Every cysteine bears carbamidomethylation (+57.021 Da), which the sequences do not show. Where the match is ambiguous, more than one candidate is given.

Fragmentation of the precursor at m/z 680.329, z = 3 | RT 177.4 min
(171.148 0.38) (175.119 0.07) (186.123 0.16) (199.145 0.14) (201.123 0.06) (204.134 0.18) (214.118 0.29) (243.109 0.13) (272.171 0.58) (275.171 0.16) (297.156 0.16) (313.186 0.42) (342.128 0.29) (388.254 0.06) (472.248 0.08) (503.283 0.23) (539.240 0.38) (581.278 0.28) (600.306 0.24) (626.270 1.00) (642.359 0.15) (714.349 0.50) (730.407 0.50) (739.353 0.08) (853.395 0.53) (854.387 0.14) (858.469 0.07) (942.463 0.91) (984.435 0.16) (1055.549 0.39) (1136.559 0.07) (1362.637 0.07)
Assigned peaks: 175.119 (y1); 539.240 (y4); 626.270 (y5); 739.353 (y6); 853.395 (y7); 984.435 (y8); 472.248 (b4); 600.306 (b5); 714.349 (b6); 942.463 (b8); 1055.549 (b9); 201.123 (internal LS); 243.109 (internal QN)
Assignment: RTDVQNIDLMNLSGFCR (prob. 99%)
Theoretical neutral mass: 2037.9724 Da; Intensity explained: 51%; Protein's organism: Pseudomonas putida; Neutral mass: 2037.965 Da; Order not fixed by the main ion series: R1-V4, I7-D8, G14-C16

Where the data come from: The sample was sourced from Pseudomonas putida KT2440. Sample details: strain: PaW85 (KT2440 isogenic); material: whole cells; genotype: wild type; medium: M9 glucose + casamino acids; time: mid-log phase. Proteins were proteolysed with trypsin. Recorded on LTQ Orbitrap XL.